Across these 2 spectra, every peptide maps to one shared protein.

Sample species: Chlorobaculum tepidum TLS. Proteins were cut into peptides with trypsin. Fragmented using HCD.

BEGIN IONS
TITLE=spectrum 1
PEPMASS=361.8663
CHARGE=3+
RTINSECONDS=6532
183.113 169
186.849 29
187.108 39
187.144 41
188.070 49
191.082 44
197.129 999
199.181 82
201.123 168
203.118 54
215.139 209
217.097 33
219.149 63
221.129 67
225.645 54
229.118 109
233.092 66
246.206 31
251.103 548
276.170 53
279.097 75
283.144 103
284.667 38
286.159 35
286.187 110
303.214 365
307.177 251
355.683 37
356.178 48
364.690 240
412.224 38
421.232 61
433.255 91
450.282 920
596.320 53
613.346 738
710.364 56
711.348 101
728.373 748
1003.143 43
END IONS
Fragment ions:
201.123,int. LD-CO
215.139,a2
225.645,y3(2+)
229.118,int. LD
251.103,int. DY-CO
276.170,int. FK
279.097,int. DY
286.187,y2-NH3
303.214,y2
307.177,y4(2+)
355.683,y5-H2O(2+)
356.178,y5-NH3(2+)
364.690,y5(2+)
412.224,y6-H2O(2+)
421.232,y6(2+)
433.255,y3-NH3
450.282,y3
596.320,y4-NH3
613.346,y4
710.364,y5-H2O
711.348,y5-NH3
728.373,y5
Shortlist:
- EILDYFKR (confidence 99%)

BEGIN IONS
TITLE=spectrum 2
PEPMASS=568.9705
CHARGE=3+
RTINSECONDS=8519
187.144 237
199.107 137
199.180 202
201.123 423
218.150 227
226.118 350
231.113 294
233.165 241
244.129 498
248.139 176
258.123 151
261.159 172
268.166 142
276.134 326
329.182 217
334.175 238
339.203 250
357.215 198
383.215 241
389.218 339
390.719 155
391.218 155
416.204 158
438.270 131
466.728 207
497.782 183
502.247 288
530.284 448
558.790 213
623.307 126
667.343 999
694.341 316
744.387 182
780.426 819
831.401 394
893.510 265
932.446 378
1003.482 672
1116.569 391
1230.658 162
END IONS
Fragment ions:
201.123,b2
218.150,y2
329.182,b3
389.218,int. IQF
416.204,y7(2+)
466.728,y8(2+)
502.247,y9(2+)
558.790,y10(2+)
623.307,y5
694.341,y6
744.387,b13(2+)
831.401,y7
932.446,y8
1003.482,y9
1116.569,y10
Shortlist:
- SIQFLIATHAEEFAK (confidence 99%)

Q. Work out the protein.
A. ATPase AAA-type core domain-containing protein (CT0993, Q8KDQ2).

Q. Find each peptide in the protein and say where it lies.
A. EILDYFKR (288-295), SIQFLIATHAEEFAK (301-315).

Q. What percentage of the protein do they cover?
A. That is 23 of 585 residues, so 4%.